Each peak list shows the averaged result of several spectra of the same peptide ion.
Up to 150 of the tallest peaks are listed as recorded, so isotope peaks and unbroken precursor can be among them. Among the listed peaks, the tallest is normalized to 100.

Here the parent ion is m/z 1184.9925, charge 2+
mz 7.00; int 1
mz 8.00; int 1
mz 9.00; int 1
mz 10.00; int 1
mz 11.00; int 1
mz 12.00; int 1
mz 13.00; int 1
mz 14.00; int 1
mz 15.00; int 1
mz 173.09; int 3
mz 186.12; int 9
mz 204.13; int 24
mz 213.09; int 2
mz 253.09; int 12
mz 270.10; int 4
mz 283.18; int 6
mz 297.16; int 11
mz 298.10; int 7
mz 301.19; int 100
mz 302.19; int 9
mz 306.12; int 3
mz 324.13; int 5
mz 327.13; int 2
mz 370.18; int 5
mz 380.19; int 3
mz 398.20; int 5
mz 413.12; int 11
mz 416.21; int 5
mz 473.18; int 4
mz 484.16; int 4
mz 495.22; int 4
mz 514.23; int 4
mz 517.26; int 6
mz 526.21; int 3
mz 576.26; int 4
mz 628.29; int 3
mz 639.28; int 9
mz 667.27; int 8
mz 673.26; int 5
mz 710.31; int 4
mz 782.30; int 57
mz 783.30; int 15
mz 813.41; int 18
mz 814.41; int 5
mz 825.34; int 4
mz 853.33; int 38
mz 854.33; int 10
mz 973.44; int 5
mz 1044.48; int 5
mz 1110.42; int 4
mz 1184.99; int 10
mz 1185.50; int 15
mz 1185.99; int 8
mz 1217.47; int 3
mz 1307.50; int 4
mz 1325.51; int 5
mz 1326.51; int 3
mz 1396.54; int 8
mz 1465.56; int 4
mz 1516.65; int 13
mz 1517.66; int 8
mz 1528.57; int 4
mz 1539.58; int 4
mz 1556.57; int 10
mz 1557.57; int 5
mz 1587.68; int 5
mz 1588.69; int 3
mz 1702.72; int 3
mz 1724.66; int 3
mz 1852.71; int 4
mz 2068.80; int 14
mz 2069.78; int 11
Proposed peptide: C(pyrocam)LLC(cam)HDAPC(cam)SQAC(cam)PAQTDPGK
Probability correct: 99%
Other candidates: n/a
Modifications: cyclised carbamidomethylation on C1, carbamidomethylation on C4, carbamidomethylation on C9 and carbamidomethylation on C13 | Calculated mass: 2367.9705 Da | Cleavages seen: 14 of 20 | Order not fixed by the main ion series: C1-L3, C4-H5, S10-Q11, P14-A15, G20-K21
Fragment ions: 204.13 [y2 +GK] | 301.19 [y3 +P] | 416.21 [y4 +D] | 517.26 [y5 +T] | 813.41 [y8 +PAQ] | 973.44 [y9 +C(cam)] | 1044.48 [y10 +A] | 710.31 [y13^2 +C(cam)SQ] | 1516.65 [y14 +P] | 1587.68 [y15 +A] | 1702.72 [y16 +D] | 370.18 [b3 +C(pyrocam)LL] | 667.27 [b5 +C(cam)H] | 782.30 [b6 +D] | 853.33 [b7 +A] | 1110.42 [b9 +PC(cam)] | 1325.51 [b11 +SQ] | 1396.54 [b12 +A] | 1556.57 [b13 +C(cam)] | 1724.66 [b15 +PA] | 1852.71 [b16 +Q] | 2068.80 [b18 +TD] | 186.12 [y2-18] | 283.18 [y3-18] | 398.20 [y4-18] | 628.29 [y6-17] | 514.23 [y10-17^2] | 1307.50 [b11-18] | 639.28 [a5] | 825.34 [a7] | 1528.57 [a13] | 1184.99 [precursor^2] | 213.09 [DP internal] | 253.09 [HD internal] | 270.10 [DPG internal] | 297.16 [PAQ internal] | 298.10 [C(cam)H internal] | 324.13 [HDA internal] | 413.12 [C(cam)HD internal] | 473.18 [PC(cam)SQ internal] | 484.16 [C(cam)HDA internal] | 526.21 [LC(cam)HD internal] | 302.19 [y3 13C] | 783.30 [b6 13C] | 814.41 [y8 13C] | 854.33 [b7 13C] | 1185.50 [precursor^2 13C] | 1185.99 [precursor^2 13C2] | 1326.51 [b11 13C] | 1517.66 [y14 13C] | 1557.57 [b13 13C] | 1588.69 [y15 13C] | 2069.78 [b18 13C]

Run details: The sample was sourced from Escherichia coli. Fragmentation = HCD.